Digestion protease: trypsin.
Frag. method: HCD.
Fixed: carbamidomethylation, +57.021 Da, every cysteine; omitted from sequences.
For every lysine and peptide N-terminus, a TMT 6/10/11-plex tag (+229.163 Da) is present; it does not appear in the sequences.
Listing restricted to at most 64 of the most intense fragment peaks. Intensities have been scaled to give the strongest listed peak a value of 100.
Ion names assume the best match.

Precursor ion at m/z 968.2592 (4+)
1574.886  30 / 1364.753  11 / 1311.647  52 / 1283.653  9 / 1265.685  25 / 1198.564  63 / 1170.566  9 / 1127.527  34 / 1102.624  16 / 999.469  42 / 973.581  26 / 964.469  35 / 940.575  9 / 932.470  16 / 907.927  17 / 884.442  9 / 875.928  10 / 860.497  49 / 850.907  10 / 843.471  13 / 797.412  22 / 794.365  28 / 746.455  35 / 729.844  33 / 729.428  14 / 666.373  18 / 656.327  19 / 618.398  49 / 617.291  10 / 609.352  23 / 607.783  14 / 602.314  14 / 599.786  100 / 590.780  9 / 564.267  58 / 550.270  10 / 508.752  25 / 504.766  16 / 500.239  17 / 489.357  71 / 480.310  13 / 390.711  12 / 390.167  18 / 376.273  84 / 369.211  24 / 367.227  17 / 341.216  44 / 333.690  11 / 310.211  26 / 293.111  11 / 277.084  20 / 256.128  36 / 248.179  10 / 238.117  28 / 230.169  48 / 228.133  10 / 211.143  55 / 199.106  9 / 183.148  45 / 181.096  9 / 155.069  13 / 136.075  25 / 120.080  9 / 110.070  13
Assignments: y1 at 376.273, y2 at 489.357, y3 at 618.398, y4 at 746.455, y5 at 860.497, y6 at 973.581, y7 at 1102.624, y8 at 1265.685, y9 at 1364.753, y11 at 1574.886, b1 at 367.227, b2 at 480.310, b3 at 609.352, b4 at 666.373, b4++ at 333.690, b5 at 797.412, b6 at 884.442, b7 at 999.469, b7++ at 500.239, b8 at 1127.527, b8++ at 564.267, b9 at 1198.564, b9++ at 599.786, b10 at 1311.647, b10++ at 656.327, b11++ at 729.844, b12++ at 794.365, b13++ at 850.907, b14++ at 907.927, b15++ at 964.469, y4-NH3 at 729.428, y5-NH3 at 843.471, b9-H2O++ at 590.780, a9 at 1170.566, a10 at 1283.653, internal PT-H2O at 181.096, internal LP-CO at 183.148, internal PT at 199.106, internal LP at 211.143, internal LN at 228.133, internal PTG-H2O at 238.117, internal PTG at 256.128, internal M(+15.99)E at 277.084, internal YE at 293.111, internal PIV at 310.211, internal LNL at 341.216, internal LPTG at 369.211, internal IM(+15.99)E at 390.167, internal PIVYE at 602.314, imm(H) at 110.070, imm(Y) at 136.075, cleaved tag at 230.169
Sequence: HLEGMSDQAIM(+15.99)ELNLPTGIPIVYELNQELK, 0.99
Modified residues: oxidation on M11
Elemental formula: C166[13C]8H283N39[15N]2O53S2
Error: -7.3 ppm
Precursor neutral mass: 3869.008 Da
Residues whose order the peaks leave open: P16-I19, P20-I21